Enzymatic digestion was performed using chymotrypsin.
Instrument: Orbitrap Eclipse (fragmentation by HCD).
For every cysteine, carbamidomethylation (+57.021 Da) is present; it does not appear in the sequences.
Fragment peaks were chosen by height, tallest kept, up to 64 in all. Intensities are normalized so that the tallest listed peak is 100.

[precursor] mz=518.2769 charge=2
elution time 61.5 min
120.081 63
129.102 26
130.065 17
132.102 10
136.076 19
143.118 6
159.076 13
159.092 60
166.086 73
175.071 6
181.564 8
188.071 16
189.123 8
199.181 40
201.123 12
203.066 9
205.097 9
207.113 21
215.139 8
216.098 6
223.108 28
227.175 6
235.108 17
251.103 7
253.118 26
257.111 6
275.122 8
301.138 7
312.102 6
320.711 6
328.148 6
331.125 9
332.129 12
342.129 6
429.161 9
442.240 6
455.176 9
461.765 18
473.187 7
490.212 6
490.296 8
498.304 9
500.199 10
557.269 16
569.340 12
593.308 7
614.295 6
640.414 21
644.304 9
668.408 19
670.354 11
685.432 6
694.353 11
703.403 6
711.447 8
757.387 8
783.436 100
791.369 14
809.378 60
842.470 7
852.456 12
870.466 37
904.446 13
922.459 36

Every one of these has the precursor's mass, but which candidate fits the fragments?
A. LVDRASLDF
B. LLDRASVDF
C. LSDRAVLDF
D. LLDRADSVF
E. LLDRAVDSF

E, i.e. LLDRAVDSF. The matched b and y ions number 3 for A, 8 for B, 4 for C, 8 for D and 11 for E.

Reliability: 0.99
Peak annotations: immonium F at 120.081 | y1+ at 166.086 | int DS-CO at 175.071 | a2+ at 199.181 | int DS at 203.066 | b2+ at 227.175 | y2-H2O+ at 235.108 | y2+ at 253.118 | int DRAV at 442.240 | b4+ at 498.304 | b5+ at 569.340 | a6+ at 640.414 | b6+ at 668.408 | y6+ at 694.353 | b7+ at 783.436 | y7-H2O+ at 791.369 | y7+ at 809.378 | a8+ at 842.470 | b8-H2O+ at 852.456 | b8+ at 870.466 | y8-H2O+ at 904.446 | y8+ at 922.459